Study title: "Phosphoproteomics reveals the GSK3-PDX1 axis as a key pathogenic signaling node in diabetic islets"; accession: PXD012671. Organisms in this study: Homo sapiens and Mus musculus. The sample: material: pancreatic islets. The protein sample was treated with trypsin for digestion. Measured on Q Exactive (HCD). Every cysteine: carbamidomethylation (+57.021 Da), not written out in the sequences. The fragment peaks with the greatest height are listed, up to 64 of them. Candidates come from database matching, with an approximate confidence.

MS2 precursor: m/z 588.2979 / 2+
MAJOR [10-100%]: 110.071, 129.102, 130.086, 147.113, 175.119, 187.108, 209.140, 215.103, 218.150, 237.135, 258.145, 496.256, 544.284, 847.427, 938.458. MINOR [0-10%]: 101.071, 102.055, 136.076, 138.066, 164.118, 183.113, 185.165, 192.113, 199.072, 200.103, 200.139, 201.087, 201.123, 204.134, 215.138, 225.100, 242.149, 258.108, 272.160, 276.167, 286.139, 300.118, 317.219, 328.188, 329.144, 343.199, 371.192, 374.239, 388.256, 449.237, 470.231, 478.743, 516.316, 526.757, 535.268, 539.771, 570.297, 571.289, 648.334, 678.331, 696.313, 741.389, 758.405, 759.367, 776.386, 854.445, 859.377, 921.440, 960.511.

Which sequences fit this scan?
PSHCTIYVAK
Confidence: firm, 99%

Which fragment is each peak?
| m/z | ion |
|---|---|
| 110.071 | imm. H |
| 218.150 | y2 |
| 129.102 | y1-H2O |
| 147.113 | y1 |
| 496.256 | y8(2+) |
| 130.086 | y1-NH3 |
| 136.076 | imm. Y |
| 201.123 | y2-NH3 |
| 854.445 | y7 |
| 539.771 | y9(2+) |
| 859.377 | b7 |
| 317.219 | y3 |
| 200.139 | y2-H2O |
| 696.313 | b6 |

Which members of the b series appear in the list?
b6 and b7.

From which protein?
Leucine--tRNA ligase, cytoplasmic (LARS1, Q9P2J5, Homo sapiens), residues 933 to 942 (other genes whose proteins hold it: 1).

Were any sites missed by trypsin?
Count: 0.

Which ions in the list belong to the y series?
y1, y2, y3, y7, y8 and y9.